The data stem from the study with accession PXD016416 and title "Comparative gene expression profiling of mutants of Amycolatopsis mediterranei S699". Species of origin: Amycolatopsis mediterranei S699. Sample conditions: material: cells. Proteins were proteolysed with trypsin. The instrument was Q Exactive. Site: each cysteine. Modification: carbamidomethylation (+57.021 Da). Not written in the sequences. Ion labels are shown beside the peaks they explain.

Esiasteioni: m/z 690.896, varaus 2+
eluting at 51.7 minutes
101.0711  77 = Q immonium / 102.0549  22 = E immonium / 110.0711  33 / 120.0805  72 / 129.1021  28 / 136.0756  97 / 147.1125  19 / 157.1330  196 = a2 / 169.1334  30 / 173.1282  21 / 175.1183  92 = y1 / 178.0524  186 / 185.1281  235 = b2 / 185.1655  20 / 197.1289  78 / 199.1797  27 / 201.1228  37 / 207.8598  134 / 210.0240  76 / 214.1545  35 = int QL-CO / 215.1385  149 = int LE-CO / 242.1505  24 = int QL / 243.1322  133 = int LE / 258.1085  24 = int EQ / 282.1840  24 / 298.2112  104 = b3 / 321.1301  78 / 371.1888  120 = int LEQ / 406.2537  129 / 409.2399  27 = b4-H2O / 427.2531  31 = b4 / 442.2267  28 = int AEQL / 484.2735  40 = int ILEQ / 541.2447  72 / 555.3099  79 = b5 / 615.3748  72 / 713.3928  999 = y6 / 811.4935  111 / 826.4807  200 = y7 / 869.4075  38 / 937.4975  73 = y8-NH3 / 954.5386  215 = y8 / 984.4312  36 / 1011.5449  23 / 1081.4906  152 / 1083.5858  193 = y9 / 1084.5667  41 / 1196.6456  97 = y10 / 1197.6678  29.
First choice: AILEQLPAEQLR
Confidence: 0.99
PTMs: none
Elemental formula: C61H105N17O19
Theoretical neutral mass: 1379.7773 Da
Matched intensity: 66%
Protein: Glutamate racemase (murI, A0A9R0P509)
Protein positions: 25-36